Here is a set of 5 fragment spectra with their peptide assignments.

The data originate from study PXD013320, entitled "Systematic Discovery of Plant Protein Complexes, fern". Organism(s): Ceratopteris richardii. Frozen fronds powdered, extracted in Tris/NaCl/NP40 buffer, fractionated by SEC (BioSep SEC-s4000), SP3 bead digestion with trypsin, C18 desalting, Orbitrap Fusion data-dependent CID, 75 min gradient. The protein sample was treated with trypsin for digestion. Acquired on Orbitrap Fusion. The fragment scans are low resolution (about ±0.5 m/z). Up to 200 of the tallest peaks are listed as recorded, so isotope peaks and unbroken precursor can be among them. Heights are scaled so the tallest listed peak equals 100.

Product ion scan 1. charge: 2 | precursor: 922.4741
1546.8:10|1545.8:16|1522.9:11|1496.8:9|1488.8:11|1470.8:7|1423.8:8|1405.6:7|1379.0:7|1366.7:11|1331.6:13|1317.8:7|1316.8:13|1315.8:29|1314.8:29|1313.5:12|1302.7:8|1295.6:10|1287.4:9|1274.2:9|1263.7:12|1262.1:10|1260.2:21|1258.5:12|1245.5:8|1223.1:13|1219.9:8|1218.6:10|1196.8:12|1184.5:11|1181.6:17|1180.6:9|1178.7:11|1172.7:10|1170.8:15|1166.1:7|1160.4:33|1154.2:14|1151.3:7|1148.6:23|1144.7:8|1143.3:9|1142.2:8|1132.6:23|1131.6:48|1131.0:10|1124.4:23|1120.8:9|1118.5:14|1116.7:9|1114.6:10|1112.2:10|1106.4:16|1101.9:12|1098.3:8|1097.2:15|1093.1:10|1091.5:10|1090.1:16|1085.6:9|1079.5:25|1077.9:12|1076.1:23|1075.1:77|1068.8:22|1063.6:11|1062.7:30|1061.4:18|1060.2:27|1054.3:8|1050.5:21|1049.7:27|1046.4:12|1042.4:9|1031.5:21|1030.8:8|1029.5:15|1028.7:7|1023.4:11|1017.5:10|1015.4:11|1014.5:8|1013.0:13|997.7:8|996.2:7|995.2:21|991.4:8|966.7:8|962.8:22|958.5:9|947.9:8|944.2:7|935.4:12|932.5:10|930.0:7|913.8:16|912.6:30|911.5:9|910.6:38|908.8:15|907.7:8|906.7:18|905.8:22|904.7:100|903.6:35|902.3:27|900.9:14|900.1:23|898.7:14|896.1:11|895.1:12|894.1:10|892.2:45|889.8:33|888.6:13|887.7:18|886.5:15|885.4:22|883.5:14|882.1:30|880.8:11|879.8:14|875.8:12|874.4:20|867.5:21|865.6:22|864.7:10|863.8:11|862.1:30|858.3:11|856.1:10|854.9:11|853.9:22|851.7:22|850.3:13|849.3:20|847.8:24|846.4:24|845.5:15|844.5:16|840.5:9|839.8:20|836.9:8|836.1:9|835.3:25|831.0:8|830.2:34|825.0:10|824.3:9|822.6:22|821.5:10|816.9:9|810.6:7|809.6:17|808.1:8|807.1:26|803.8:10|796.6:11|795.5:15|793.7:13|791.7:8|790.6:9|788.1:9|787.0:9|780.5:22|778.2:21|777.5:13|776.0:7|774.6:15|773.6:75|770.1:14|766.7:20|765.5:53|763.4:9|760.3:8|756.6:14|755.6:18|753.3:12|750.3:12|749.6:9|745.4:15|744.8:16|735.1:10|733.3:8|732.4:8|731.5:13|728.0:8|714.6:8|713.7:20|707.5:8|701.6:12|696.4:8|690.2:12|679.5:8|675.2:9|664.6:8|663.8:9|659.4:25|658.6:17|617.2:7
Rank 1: ANIGPQDVNAVTWGVFR (prob. 0.99)
Modifications: none
Bonds covered: 12 of 16
Species: Ceratopteris richardii
Precursor neutral mass: 1842.934 Da
Peak assignments:
664.6	y5
679.5	b7-NH3
696.4	b7
765.5	y6
766.7	y6+i
773.6	y14(2+)
795.5	b8
830.2	y15(2+)
935.4	y8
1049.7	y9
1050.5	y9+i
1079.5	b11
1148.6	y10
1180.6	b12
1263.7	y11
1366.7	b13
1405.6	b14-H2O
1423.8	b14
1470.8	y13-H2O
1488.8	y13
1522.9	b15
1545.8	y14
1546.8	y14+i

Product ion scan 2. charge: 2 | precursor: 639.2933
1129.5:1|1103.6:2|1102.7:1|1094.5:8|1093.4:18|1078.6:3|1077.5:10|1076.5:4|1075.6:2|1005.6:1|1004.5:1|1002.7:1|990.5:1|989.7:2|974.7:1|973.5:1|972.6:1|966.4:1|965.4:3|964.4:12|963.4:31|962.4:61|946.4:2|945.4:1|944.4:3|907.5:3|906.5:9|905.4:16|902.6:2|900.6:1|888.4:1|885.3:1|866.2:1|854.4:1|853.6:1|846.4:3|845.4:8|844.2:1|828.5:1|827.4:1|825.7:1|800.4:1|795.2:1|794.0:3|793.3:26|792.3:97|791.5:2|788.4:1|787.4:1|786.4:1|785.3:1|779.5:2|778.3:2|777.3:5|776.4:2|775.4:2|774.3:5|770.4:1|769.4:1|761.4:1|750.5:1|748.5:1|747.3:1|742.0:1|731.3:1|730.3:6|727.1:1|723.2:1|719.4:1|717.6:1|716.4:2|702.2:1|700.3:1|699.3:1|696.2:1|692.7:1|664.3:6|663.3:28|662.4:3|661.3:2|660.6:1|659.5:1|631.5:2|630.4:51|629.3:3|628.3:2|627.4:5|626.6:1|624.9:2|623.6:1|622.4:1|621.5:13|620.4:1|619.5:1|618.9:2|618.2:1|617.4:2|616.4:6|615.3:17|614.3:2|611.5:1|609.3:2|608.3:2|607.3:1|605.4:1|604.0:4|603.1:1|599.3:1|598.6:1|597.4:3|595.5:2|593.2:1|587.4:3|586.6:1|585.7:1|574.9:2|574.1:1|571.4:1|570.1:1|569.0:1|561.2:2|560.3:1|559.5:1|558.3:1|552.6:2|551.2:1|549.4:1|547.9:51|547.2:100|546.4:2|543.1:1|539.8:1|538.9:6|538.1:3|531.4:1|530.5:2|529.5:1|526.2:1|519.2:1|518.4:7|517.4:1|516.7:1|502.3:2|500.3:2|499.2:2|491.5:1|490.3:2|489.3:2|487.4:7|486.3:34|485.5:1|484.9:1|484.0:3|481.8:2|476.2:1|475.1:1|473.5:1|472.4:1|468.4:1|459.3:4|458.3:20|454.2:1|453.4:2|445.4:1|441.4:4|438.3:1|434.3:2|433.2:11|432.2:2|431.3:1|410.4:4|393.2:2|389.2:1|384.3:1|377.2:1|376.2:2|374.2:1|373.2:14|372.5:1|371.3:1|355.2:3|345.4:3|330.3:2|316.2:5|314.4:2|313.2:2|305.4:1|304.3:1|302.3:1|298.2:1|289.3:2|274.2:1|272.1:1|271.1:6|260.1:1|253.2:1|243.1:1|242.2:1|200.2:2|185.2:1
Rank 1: ALMGIEDDGSNR (prob. 0.99)
Modifications: none
Bonds covered: 7 of 11
Precursor neutral mass: 1276.572 Da
Peak assignments:
271.1	y2-H2O
316.2	b3
355.2	b4-H2O
373.2	b4
374.2	b4+i
433.2	y4
434.3	y4+i
458.3	a5
486.3	b5
487.4	b5+i
547.2	y10(2+)
615.3	b6
616.4	b6+i
630.4	p-H2O(2+)
663.3	y6
664.3	y6+i
730.3	b7
731.3	b7+i
774.3	y7-H2O
792.3	y7
793.3	y7+i
845.4	b8
846.4	b8+i
905.4	y8
906.5	y8+i
944.4	y9-H2O
945.4	y9-H2O+i
962.4	y9
963.4	y9+i
1076.5	y10-NH3
1093.4	y10
1094.5	y10+i

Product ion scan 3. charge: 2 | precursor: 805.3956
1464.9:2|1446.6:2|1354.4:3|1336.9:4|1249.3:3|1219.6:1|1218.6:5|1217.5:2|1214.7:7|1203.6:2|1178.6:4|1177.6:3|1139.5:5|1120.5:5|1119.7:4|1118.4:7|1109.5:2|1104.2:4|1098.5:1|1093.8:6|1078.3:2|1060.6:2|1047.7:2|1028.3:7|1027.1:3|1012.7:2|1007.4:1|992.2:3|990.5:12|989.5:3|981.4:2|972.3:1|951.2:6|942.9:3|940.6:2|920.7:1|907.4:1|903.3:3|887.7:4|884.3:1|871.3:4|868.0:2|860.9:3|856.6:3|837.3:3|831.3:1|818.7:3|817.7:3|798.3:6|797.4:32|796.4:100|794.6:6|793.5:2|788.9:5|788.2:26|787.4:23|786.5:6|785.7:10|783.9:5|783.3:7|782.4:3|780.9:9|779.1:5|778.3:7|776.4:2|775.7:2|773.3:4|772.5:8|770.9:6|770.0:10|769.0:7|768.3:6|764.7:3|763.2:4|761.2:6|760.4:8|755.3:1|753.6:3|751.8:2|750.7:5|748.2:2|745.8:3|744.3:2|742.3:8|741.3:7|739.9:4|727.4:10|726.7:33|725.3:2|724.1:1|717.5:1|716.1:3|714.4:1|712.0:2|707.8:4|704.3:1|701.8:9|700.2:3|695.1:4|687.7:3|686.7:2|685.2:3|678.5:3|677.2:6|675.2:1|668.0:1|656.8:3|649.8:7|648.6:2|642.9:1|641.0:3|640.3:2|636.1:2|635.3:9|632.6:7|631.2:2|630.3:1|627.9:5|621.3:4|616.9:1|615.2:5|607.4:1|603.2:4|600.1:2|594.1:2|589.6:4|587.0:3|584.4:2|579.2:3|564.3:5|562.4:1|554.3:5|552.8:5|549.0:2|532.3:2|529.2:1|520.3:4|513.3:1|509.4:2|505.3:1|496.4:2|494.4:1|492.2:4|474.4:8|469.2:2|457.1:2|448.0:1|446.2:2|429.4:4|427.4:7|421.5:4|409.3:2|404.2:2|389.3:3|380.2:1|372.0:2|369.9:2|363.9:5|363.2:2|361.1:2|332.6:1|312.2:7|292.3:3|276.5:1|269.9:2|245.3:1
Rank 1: GTPHVEGDTLAQEQK (prob. 0.98)
Modifications: none
Bonds covered: 5 of 14
Species: Ceratopteris richardii
Precursor neutral mass: 1608.777 Da
Peak assignments:
404.2	y3
492.2	b5
532.3	y4
621.3	b6
726.7	y13(2+)
796.4	p-H2O(2+)
990.5	b10-NH3
1118.4	y10

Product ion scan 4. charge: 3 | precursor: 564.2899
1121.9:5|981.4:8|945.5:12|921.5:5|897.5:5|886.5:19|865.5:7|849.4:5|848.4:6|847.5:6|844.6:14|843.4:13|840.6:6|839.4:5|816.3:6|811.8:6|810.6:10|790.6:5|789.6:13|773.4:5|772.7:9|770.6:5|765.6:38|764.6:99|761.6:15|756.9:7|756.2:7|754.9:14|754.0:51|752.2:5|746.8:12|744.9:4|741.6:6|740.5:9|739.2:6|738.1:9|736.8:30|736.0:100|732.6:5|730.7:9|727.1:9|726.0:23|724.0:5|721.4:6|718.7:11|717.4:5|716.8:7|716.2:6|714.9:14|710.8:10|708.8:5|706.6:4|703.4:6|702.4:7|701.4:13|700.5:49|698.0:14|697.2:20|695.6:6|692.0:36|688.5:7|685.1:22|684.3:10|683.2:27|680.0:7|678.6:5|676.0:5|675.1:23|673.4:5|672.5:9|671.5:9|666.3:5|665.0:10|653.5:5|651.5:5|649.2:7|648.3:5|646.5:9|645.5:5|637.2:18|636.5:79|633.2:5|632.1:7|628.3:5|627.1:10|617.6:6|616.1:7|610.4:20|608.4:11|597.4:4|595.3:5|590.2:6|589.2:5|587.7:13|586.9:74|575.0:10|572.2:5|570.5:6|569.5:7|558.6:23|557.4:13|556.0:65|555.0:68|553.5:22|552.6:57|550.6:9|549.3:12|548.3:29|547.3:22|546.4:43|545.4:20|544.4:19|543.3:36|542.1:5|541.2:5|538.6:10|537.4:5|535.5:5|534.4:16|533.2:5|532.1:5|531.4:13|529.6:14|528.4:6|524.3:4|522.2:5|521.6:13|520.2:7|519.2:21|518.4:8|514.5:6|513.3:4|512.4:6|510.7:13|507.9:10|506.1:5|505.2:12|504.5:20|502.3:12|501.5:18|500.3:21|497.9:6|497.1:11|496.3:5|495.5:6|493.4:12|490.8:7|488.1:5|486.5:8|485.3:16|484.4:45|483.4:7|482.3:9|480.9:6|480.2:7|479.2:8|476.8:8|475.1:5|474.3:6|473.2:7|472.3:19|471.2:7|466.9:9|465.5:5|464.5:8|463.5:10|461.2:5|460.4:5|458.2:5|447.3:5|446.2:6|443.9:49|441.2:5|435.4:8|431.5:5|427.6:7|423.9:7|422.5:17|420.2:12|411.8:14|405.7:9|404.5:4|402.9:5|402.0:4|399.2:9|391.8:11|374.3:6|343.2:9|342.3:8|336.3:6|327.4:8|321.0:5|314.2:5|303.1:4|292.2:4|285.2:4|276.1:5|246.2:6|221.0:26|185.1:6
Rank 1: YGAQVSVFGHQIQEK (prob. 0.99)
Modifications: none
Bonds covered: 8 of 14
Precursor neutral mass: 1689.848 Da
Peak assignments:
221.0	b2
276.1	y2
292.2	b3
391.8	y10(3+) or y6(2+)
420.2	b4 or y7(2+)
519.2	b5
520.2	b5+i
543.3	y9(2+)
558.6	p-H2O(3+)
586.9	y10(2+)
636.5	y11(2+)
700.5	y12(2+)
736.0	y13(2+)
764.6	y14(2+)
839.4	y7

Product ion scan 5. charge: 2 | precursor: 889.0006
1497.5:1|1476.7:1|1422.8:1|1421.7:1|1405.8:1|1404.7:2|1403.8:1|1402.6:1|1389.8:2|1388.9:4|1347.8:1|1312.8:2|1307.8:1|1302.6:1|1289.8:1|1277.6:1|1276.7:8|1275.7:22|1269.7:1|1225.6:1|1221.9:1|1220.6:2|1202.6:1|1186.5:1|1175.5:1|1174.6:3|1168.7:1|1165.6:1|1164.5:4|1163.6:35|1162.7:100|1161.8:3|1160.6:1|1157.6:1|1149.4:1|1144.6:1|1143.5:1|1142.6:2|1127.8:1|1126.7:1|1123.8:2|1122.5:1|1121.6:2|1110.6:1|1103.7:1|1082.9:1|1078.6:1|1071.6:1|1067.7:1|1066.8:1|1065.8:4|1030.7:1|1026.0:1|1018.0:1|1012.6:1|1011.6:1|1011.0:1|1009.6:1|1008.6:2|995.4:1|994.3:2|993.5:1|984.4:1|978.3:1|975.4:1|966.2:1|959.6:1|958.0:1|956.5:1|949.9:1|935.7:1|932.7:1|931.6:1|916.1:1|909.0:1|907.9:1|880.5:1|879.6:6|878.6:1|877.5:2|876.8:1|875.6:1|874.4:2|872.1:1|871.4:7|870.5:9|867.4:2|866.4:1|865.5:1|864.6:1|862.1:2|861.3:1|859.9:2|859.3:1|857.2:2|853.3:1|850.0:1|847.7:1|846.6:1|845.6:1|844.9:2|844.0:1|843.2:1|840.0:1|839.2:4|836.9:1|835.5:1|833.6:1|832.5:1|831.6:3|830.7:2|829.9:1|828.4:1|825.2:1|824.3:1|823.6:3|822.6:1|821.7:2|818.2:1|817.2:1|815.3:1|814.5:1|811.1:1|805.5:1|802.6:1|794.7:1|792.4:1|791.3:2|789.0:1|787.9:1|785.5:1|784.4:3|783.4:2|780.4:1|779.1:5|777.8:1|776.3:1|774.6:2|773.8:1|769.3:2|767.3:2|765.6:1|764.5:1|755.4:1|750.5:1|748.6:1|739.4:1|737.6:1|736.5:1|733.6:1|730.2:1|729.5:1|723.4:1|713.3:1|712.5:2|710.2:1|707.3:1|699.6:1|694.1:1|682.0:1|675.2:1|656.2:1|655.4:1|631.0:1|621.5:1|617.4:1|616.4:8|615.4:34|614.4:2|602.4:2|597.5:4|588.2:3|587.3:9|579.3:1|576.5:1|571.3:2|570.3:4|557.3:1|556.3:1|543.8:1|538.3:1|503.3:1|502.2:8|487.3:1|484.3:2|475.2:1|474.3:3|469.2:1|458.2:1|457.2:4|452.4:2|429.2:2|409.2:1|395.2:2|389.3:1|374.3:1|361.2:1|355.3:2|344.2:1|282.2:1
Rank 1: YGPALLPGPVIYLFEK (prob. 0.90)
Modifications: none
Bonds covered: 4 of 15
Species: Ceratopteris richardii
Precursor neutral mass: 1775.987 Da
Peak assignments:
474.3	a5
502.2	b5
503.3	b5+i
587.3	a6
615.4	b6
616.4	b6+i
779.1	y14(2+)
1162.7	y10
1163.6	y10+i
1275.7	y11
1276.7	y11+i
1388.9	y12
1389.8	y12+i